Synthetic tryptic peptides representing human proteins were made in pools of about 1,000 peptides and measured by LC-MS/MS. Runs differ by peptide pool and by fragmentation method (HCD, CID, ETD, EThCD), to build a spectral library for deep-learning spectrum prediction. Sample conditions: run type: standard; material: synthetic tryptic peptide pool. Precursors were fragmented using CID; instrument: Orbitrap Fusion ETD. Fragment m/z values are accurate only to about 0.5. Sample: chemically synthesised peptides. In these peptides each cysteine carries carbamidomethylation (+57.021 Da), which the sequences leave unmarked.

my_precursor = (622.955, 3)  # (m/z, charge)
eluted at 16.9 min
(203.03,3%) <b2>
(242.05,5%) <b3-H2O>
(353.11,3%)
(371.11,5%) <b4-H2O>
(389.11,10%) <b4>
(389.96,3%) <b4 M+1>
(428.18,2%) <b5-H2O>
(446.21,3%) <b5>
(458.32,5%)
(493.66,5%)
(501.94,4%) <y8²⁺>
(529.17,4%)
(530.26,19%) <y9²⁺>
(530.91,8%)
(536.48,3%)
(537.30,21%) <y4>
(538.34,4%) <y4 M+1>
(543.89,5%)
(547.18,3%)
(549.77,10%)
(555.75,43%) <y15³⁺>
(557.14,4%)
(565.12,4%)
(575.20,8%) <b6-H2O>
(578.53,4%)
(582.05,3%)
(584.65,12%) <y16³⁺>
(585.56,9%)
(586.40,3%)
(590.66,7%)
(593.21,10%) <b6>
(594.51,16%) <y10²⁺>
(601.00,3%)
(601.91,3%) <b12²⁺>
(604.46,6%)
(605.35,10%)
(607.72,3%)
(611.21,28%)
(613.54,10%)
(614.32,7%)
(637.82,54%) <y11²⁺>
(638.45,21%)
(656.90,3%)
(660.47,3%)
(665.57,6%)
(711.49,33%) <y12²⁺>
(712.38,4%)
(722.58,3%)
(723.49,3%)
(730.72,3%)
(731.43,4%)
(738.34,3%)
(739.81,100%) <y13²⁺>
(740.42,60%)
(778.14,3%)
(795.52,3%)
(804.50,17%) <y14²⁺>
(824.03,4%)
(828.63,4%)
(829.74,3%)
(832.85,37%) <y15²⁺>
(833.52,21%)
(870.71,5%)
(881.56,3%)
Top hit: DSGEGFSQGSHLQPHQR 0.99
Modified residues: none
Formula: C77H115N27O28
Intensity explained: 58%
Bonds covered: 11 of 16
Precursor neutral mass: 1865.843 Da
Cleavage: one end was not made by the enzyme
Residues the ladder does not order: S10-L12, P14-R17